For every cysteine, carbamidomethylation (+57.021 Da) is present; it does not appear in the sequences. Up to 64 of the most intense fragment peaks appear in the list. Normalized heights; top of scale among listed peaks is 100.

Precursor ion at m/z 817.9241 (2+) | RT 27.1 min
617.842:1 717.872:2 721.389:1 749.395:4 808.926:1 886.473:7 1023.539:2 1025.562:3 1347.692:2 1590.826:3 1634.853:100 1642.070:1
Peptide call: TVSNPIHPDVFPGVR, highly likely, 85%
PTMs: none; Calculated monoisotopic mass: 1633.8576 Da; Precursor mass error: -14.7 ppm; Cleavages seen: 4 of 14; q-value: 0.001; Species: Periconia digitata; Order not fixed by the main ion series: T1-V2, N4-I6, P8-R15
Peak assignments: 886.473 (y8), 1023.539 (y9 +H), 1347.692 (y12 +NPI), 717.872 (y13^2 +S), 749.395 (b7), 808.926 (prec-H2O^2), 1634.853 (prec)

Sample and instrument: Sample species: Periconia digitata. Conditions of this sample: strain: Y3 (CNCM I-4278); material: mycelium. The proteins were cleaved with trypsin. Data were collected on timsTOF Pro.